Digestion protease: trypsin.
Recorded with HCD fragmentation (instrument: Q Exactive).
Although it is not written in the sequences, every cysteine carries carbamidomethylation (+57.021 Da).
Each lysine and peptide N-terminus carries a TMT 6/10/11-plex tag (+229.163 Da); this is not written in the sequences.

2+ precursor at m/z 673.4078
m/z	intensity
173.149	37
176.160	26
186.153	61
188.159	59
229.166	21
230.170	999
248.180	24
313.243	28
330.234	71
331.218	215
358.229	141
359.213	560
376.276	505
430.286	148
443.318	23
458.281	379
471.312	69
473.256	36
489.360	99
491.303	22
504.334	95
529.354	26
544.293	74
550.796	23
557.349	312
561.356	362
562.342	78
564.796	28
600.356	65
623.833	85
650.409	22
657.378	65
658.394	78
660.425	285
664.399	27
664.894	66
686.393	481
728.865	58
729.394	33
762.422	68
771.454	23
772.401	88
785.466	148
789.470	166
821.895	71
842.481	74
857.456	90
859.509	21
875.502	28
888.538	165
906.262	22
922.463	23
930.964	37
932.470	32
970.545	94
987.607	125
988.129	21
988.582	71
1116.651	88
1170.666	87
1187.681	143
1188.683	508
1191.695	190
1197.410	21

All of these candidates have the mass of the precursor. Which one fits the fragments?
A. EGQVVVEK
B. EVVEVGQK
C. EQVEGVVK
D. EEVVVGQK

B

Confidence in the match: high
Peak annotations: {"230.170": "tag ion", "331.218": "a1", "359.213": "b1", "376.276": "y1", "430.286": "a2", "458.281": "b2", "504.334": "y2", "529.354": "a3", "557.349": "b3", "561.356": "y3", "658.394": "a4", "660.425": "y4", "664.399": "p-H2O 2+", "664.894": "p-NH3 2+", "686.393": "b4", "771.454": "y5-H2O", "785.466": "b5", "789.470": "y5", "842.481": "b6", "888.538": "y6", "970.545": "b7", "987.607": "y7"}